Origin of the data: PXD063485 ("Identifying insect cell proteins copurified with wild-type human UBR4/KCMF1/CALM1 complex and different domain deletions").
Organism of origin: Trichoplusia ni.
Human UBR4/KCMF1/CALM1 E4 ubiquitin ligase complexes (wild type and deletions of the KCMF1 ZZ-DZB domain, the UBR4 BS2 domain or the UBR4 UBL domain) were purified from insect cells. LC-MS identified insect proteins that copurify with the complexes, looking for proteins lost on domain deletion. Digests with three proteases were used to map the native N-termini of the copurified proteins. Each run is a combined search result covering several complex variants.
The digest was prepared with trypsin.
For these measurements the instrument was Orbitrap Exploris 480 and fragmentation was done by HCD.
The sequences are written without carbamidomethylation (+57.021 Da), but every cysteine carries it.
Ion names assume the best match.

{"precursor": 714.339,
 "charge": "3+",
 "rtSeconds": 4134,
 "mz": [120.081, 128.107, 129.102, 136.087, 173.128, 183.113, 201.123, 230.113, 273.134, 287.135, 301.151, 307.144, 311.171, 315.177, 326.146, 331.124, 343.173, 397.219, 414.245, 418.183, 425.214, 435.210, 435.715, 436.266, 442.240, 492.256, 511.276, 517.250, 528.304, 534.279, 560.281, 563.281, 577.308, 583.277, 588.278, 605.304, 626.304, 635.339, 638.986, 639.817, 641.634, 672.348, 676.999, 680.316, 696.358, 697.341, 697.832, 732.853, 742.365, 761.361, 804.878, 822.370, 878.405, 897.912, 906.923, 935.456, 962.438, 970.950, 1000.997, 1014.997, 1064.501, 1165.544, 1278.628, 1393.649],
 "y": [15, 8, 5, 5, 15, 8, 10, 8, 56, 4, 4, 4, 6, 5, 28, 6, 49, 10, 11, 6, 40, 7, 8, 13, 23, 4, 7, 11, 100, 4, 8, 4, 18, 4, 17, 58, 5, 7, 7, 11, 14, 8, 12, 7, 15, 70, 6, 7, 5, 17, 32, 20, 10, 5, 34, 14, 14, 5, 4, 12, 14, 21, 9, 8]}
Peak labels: 307.14 y2; 534.28 y4; 822.37 y6; 935.46 y7; 1064.50 y8; 1165.54 y9; 583.28 y9++; 1278.63 y10; 639.82 y10++; 1393.65 y11; 732.85 y12++; 761.36 y13++; 804.88 y14++; 878.41 y15++; 906.92 y16++; 970.95 y17++; 201.12 b2; 129.10 y1-H2O; 517.25 y4-NH3; 897.91 y16-H2O++; 962.44 y17-NH3++; 183.11 b2-H2O; 311.17 b3-H2O; 173.13 a2; 287.14 internal-TQG; 331.12 internal-SGAD; 120.08 immonium F
ID: VTQGFSGADLTEICQRACK
Certainty: almost certain
Chemical formula: C88H145N27O31S2 | Share of listed intensity explained: 32% | Cleavages seen: 14 of 18 | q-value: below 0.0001 | Protein match: vesicle-fusing ATPase (LOC113505390, A0A7E5WSU8) | Protein positions: 677-695 | Species: Trichoplusia ni | Observed mass: 2139.995 Da | Order not shown by the fragments: V1-T2, C14-Q15, R16-A17, C18-K19